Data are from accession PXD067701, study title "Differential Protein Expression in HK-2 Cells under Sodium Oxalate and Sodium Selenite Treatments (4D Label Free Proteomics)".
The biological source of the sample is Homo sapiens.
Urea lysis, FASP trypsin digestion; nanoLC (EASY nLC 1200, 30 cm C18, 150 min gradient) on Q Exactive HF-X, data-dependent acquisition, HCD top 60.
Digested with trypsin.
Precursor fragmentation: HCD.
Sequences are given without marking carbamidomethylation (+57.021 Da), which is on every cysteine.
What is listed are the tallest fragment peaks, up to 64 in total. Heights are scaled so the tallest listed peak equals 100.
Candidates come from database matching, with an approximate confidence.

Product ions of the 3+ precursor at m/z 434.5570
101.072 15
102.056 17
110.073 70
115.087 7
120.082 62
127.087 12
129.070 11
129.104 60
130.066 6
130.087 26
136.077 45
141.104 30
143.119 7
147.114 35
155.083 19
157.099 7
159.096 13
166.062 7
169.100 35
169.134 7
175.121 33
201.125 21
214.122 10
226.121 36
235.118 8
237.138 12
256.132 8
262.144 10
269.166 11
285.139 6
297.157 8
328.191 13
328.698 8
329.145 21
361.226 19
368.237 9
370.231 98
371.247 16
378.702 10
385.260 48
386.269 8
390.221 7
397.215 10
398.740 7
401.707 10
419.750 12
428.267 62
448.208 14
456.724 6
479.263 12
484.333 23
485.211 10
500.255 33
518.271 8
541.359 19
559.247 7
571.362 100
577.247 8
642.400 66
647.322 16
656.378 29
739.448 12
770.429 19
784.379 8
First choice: DRLDFHQGWK, confident
Modified residues: none | Formula: C59H84N18O16 | Calculated monoisotopic mass: 1300.6313 Da | Precursor error: +13.7 ppm | Explained intensity: 27% | Cleavages seen: 5 of 9 | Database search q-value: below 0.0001 | Protein match: Sentrin-specific protease 3 (SENP3, Q9H4L4) | Residues: 507-516 | Taxon: Homo sapiens | Measured neutral mass: 1300.649 Da
Ions assigned: 101.072: immonium Q, 110.073: immonium H, 120.082: immonium F, 129.104: y1-H2O, 130.087: y1-NH3, 147.114: y1, 159.096: immonium W, 390.221: y3, 401.707: y6²⁺, 448.208: b7-NH3²⁺, 456.724: b7²⁺, 500.255: b4, 518.271: y4, 647.322: b5, 784.379: b6